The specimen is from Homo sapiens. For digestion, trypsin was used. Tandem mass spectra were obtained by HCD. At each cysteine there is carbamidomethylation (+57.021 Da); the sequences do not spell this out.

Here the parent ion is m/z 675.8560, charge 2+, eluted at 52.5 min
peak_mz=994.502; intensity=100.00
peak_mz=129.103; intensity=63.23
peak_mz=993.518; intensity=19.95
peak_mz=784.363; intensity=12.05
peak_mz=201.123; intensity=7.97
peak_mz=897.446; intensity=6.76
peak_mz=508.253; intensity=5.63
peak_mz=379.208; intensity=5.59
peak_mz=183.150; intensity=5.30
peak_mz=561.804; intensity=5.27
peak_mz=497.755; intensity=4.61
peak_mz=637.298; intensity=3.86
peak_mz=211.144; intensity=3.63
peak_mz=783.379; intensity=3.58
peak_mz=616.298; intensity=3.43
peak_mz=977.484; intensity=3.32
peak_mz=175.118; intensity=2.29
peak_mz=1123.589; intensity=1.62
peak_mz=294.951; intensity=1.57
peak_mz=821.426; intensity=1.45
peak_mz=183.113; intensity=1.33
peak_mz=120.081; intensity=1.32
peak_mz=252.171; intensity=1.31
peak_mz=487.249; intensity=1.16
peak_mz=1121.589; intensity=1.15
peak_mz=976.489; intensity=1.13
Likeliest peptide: DLKPLFEQ[Deamidated]FGR
Estimated confidence: 0.50
Runners-up: DLKPIFEQ[Deamidated]FGR (0.50)
These differ only by I and L, which have the same mass.
Explained peaks, assuming the first:
peak_mz=994.502; intensity=100.00; label=y8
peak_mz=129.103; intensity=63.23; label=n/a
peak_mz=993.518; intensity=19.95; label=n/a
peak_mz=784.363; intensity=12.05; label=y6
peak_mz=201.123; intensity=7.97; label=a2
peak_mz=897.446; intensity=6.76; label=y7
peak_mz=508.253; intensity=5.63; label=y4
peak_mz=379.208; intensity=5.59; label=y3
peak_mz=183.150; intensity=5.30; label=PL-28 internal
peak_mz=561.804; intensity=5.27; label=y9^2
peak_mz=497.755; intensity=4.61; label=y8^2
peak_mz=637.298; intensity=3.86; label=y5
peak_mz=211.144; intensity=3.63; label=PL internal
peak_mz=783.379; intensity=3.58; label=n/a
peak_mz=616.298; intensity=3.43; label=PLFEQ[Deamidated] internal
peak_mz=977.484; intensity=3.32; label=y8-17
peak_mz=175.118; intensity=2.29; label=y1
peak_mz=1123.589; intensity=1.62; label=n/a
peak_mz=294.951; intensity=1.57; label=n/a
peak_mz=821.426; intensity=1.45; label=n/a
peak_mz=183.113; intensity=1.33; label=n/a
peak_mz=120.081; intensity=1.32; label=imm(F)
peak_mz=252.171; intensity=1.31; label=n/a
peak_mz=487.249; intensity=1.16; label=n/a
peak_mz=1121.589; intensity=1.15; label=n/a
peak_mz=976.489; intensity=1.13; label=y8-18